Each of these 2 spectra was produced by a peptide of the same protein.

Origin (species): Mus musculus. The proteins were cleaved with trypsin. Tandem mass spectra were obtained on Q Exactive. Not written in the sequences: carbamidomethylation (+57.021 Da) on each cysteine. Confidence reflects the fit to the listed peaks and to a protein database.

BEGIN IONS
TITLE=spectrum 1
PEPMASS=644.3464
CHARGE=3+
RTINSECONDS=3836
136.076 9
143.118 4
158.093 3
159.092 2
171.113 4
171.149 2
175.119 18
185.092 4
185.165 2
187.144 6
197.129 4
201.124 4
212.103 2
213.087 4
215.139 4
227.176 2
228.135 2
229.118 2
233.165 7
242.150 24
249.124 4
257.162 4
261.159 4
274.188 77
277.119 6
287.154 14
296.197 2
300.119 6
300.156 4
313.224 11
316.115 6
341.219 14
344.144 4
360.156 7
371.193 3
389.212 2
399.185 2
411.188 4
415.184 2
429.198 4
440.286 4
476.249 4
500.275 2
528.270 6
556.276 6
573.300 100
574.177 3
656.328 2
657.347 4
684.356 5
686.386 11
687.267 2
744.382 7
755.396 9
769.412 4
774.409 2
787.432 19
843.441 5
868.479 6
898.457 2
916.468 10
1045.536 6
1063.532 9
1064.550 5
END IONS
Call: AGLVVEDALFETLPSDVR - near certain
Fragment assignments: 143.118 internal GL-28, 158.093 y1-17, 171.113 internal GL, 175.119 y1, 185.092 internal PS, 187.144 internal TL-28, 197.129 internal TL-18, 201.124 internal VE-28, 215.139 internal TL, 229.118 internal VE, 233.165 internal LF-28, 242.150 b3, 249.124 internal FE-28, 257.162 y2-17, 261.159 internal LF, 274.188 y2, 277.119 internal FE, 287.154 y5^2, 300.119 internal PSD, 300.156 internal DAL, 313.224 a4, 316.115 internal EDA, 341.219 b4, 344.144 internal VED, 389.212 y3, 415.184 internal VEDA, 429.198 internal EDAL, 440.286 b5, 476.249 y4, 556.276 y5-17, 573.300 y5, 684.356 b7, 686.386 y6, 755.396 b8, 787.432 y7, 868.479 b9, 898.457 y8-18, 916.468 y8, 1045.536 y9-18

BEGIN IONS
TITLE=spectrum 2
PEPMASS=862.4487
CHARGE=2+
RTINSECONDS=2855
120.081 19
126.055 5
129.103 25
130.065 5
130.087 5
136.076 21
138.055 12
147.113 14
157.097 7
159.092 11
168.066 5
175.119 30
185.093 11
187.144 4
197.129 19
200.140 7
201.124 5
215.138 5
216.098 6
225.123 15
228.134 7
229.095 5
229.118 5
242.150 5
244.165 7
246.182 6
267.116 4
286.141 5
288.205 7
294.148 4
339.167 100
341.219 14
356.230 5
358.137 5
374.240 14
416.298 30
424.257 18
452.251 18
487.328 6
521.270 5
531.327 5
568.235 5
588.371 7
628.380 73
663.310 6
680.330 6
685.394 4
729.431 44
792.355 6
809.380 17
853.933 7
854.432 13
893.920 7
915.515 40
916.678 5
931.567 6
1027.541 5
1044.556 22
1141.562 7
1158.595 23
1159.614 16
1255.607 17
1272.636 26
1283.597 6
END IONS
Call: [-17.0265]-QLNLNNEWTPDKLR - near certain
Fragment assignments: 159.092 immonium W, 175.119 y1, 197.129 a2, 200.140 internal LN-28, 225.123 b2, 228.134 internal LN, 229.095 internal NN, 288.205 y2, 339.167 b3, 341.219 internal LNL, 358.137 internal NNE, 416.298 y3, 424.257 a4, 452.251 b4, 531.327 y4, 628.380 y5, 663.310 b6-17, 680.330 b6, 729.431 y6, 792.355 b7-17, 809.380 b7, 853.933 parent-17^2, 854.432 parent-17^2 iso1, 915.515 y7, 1044.556 y8, 1141.562 y9-17, 1158.595 y9, 1255.607 y10-17, 1272.636 y10

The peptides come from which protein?
Volume-regulated anion channel subunit LRRC8C (Lrrc8c, Q8R502).

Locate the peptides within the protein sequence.
QLNLNNEWTPDKLR (402-415), AGLVVEDALFETLPSDVR (780-797).

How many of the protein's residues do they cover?
They cover 32 of 803 residues (4%).